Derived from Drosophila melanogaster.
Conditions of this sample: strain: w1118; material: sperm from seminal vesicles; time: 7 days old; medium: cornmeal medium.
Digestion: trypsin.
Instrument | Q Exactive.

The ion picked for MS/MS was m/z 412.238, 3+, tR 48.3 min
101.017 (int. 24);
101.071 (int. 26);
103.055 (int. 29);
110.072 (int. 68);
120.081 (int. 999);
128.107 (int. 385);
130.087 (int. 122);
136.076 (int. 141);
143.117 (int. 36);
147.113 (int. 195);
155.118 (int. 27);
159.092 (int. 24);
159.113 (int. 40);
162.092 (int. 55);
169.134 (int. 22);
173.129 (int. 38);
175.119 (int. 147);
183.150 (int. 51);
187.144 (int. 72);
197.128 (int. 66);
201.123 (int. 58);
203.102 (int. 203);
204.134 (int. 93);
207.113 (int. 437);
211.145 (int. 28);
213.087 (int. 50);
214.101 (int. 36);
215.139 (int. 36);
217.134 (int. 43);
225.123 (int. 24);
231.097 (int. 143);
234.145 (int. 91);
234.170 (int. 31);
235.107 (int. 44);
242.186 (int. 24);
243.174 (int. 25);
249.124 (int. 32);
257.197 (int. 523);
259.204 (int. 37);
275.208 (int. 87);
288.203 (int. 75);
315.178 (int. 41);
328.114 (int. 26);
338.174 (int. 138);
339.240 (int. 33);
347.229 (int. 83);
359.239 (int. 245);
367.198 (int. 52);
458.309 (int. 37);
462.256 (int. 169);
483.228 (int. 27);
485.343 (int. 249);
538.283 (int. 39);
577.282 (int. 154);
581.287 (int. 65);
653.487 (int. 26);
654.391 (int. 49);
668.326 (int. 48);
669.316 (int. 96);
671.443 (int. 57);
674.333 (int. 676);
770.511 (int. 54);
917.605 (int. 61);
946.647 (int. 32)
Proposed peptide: SFTEVSVPIKK
Est. probability: 0.98
Formula: C57H95N13O17
Theoretical neutral mass: 1233.6969 Da
Explained intensity: 40%
Cleavages seen: 6 of 10
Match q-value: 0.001
Precursor neutral mass: 1233.692 Da
Peak identities: 120.081 -> imm(F), 130.087 -> y1-NH3, 147.113 -> y1, 207.113 -> a2, 235.107 -> b2, 243.174 -> y4^2, 257.197 -> y2-H2O, 275.208 -> y2, 339.240 -> int PIK, 485.343 -> y4, 671.443 -> y6, 770.511 -> y7